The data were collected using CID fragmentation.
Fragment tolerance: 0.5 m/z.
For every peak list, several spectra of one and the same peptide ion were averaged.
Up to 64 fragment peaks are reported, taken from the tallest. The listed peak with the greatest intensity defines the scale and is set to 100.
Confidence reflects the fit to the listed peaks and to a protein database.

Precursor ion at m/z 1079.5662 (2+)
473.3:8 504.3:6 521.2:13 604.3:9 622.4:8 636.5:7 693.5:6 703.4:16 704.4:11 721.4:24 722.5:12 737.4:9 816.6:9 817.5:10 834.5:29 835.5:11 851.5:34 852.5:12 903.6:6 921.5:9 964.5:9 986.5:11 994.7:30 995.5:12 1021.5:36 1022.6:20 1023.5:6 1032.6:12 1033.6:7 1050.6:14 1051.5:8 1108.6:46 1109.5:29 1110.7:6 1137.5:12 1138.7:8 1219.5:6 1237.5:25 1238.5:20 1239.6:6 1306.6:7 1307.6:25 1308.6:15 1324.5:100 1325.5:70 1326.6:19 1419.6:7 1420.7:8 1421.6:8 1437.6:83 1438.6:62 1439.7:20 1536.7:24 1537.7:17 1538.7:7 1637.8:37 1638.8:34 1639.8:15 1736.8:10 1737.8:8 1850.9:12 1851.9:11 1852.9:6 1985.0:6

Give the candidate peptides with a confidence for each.
LGHNVTVISESGINTYAQVR
Est. probability: 0.99

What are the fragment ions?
{"473.3": "y4", "504.3": "b5-17", "521.2": "b5", "604.3": "b6-18", "622.4": "b6", "636.5": "y5", "693.5": "a7", "703.4": "b7-18", "721.4": "b7", "722.5": "b7 isotope", "737.4": "y6", "816.6": "b8-18", "817.5": "b8-17", "834.5": "b8", "835.5": "b8 isotope", "851.5": "y7", "852.5": "y7 isotope", "903.6": "b9-18", "921.5": "b9", "964.5": "y8", "994.7": "y18(2+)", "1021.5": "y9", "1022.6": "y9 isotope", "1032.6": "b10-18", "1050.6": "b10", "1051.5": "b10 isotope", "1108.6": "y10", "1109.5": "y10 isotope", "1137.5": "b11", "1138.7": "b11 isotope", "1219.5": "y11-18", "1237.5": "y11", "1238.5": "y11 isotope", "1306.6": "y12-18", "1307.6": "b13", "1308.6": "b13 isotope", "1324.5": "y12", "1325.5": "y12 isotope", "1419.6": "y13-18", "1420.7": "y13-17", "1437.6": "y13", "1438.6": "y13 isotope", "1536.7": "y14", "1537.7": "y14 isotope", "1637.8": "y15", "1638.8": "y15 isotope", "1736.8": "y16", "1737.8": "y16 isotope", "1850.9": "y17", "1851.9": "y17 isotope"}

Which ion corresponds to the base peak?
Peak at m/z 1324.5, assigned y12: the last 12 residues (SESGINTYAQVR), charge 1+.